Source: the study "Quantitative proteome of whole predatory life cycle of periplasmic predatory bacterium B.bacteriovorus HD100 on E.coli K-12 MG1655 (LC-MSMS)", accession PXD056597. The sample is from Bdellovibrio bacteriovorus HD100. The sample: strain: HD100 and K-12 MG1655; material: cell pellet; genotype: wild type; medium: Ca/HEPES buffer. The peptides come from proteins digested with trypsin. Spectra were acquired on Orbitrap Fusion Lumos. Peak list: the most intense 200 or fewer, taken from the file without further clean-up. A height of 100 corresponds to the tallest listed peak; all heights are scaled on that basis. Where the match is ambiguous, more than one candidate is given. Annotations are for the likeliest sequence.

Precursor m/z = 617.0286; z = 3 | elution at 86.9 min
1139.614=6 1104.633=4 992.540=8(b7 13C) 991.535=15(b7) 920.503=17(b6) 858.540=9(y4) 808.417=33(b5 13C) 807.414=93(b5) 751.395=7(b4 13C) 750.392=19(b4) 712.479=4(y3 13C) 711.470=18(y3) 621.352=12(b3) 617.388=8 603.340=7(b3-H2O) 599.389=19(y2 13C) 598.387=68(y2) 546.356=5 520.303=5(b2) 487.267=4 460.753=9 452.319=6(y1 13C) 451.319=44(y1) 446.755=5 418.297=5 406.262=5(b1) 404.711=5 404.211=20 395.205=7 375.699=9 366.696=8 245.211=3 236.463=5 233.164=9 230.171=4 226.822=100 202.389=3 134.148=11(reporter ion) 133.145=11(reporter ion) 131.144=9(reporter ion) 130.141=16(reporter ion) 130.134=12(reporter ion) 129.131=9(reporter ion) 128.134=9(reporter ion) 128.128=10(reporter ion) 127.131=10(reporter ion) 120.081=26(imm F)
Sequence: (tmtpro)-TNTEGIAFLFK(tmtpro) [high, 99%]
Mods: a TMTpro tag on the N-terminus and a TMTpro tag on K11
Molecular formula: C74[13C]14H139N15[15N]4O23
Monoisotopic mass: 1848.0642 Da
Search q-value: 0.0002
Protein match: Dihydrolipoyl dehydrogenase (lpdA, Q6MJP0)
Residues: 96-106
Species: Bdellovibrio bacteriovorus
Residues the ladder does not order: none